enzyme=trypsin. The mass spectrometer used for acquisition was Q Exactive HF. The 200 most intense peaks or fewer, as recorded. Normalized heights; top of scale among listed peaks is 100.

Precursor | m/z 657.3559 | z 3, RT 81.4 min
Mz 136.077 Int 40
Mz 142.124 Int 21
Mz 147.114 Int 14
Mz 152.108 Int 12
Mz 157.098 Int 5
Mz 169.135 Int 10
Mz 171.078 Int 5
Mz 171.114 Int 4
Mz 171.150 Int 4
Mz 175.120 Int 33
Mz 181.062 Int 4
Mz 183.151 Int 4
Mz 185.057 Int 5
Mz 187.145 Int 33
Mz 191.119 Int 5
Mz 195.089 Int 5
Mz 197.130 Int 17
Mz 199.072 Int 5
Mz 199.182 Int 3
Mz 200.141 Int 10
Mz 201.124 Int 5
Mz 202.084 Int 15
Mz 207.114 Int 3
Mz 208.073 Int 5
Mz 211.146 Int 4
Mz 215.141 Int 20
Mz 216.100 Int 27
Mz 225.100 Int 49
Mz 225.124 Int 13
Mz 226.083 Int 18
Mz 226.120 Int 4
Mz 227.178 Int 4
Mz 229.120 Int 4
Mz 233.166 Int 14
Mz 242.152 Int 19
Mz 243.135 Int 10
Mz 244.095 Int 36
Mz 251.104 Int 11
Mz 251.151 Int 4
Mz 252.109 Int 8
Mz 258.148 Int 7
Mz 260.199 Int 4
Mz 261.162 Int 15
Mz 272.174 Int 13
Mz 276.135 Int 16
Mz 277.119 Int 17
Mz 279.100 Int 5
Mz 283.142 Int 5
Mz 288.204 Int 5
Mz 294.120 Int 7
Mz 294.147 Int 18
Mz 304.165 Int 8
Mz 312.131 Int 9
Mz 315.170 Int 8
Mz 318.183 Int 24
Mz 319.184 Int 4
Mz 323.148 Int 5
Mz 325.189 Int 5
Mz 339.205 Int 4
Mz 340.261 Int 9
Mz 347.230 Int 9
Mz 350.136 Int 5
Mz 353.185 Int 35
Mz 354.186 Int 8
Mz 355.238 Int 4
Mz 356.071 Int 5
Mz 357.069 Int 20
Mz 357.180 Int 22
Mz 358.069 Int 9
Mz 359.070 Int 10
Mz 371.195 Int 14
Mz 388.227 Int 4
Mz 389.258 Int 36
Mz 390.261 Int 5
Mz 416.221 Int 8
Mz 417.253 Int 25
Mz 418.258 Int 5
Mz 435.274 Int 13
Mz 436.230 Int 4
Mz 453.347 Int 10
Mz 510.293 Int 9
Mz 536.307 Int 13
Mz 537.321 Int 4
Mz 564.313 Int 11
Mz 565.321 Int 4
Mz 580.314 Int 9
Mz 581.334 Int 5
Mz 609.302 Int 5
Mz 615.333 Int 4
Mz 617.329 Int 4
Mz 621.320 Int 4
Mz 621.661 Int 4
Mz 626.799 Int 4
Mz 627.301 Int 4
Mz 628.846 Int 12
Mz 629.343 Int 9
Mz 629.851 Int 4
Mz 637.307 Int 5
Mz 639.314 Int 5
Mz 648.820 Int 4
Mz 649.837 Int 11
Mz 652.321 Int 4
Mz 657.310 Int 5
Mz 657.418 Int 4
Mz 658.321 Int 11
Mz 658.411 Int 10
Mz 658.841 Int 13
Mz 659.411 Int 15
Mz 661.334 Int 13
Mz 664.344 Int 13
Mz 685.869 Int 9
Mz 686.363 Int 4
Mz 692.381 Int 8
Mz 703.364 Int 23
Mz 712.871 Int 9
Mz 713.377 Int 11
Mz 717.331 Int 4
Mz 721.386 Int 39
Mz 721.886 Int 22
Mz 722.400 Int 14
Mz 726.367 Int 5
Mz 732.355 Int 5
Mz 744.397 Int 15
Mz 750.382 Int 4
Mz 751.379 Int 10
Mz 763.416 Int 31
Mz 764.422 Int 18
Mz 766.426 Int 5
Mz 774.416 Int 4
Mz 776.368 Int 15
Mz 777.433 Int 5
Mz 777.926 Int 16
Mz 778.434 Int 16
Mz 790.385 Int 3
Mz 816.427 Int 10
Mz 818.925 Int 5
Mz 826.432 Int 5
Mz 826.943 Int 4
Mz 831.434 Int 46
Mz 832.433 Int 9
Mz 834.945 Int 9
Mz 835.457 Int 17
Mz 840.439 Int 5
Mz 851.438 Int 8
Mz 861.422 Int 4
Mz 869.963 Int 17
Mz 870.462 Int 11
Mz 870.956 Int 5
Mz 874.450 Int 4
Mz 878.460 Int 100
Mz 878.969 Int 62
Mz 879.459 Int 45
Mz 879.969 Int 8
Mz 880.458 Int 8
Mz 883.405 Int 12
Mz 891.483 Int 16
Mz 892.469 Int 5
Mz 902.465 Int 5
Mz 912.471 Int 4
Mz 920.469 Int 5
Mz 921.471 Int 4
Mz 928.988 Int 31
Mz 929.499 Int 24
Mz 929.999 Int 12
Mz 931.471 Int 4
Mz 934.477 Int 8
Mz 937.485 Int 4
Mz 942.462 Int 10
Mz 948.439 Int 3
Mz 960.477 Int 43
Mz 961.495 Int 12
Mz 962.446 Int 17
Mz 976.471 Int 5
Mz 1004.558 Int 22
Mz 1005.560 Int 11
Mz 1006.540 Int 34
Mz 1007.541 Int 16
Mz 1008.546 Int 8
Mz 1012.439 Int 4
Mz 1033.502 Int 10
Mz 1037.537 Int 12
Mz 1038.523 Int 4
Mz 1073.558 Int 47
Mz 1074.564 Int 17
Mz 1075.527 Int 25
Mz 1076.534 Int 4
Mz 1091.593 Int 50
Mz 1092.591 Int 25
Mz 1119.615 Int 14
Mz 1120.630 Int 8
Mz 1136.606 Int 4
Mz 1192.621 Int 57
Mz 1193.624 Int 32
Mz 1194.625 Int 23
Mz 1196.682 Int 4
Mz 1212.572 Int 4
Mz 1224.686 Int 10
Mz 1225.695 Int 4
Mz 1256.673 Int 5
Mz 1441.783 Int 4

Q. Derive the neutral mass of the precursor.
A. Using (m/z − 1.00728) × 3, the mass is 1969.046 Da.

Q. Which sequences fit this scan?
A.
1. LTSNIANHLKDAQEFIR	99%

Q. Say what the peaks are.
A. y1 175.120, y2 288.204, y3 435.274, y4 564.313, y5 692.381, y6 763.416, y8 1006.540, y9 1119.615, y10 1256.673, y10++ 628.846, y11++ 685.869, y12 1441.783, y12++ 721.386, y13++ 777.926, y14++ 834.945, y15++ 878.460, y16++ 928.988, b2 215.141, b4 416.221, b8 851.438, y7-NH3 861.422, y12-NH3++ 712.871, y14-NH3++ 826.432, y15-NH3++ 869.963, y16-NH3++ 920.469, b2-H2O 197.130, a2 187.145, internal SNI 315.170, internal ANH 323.148, y4 iso1 565.321, y10++ iso1 629.343, y12-NH3++ iso1 713.377, y12++ iso1 721.886, y6 iso1 764.422, y13++ iso1 778.434, y15-NH3++ iso1 870.462, y15-NH3++ iso2 870.956, y15++ iso1 878.969, y8 iso1 1007.541, y8 iso2 1008.546

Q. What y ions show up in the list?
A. y1, y2, y3, y4, y5, y6, y8, y9, y10, y11, y12, y13, y14, y15 and y16.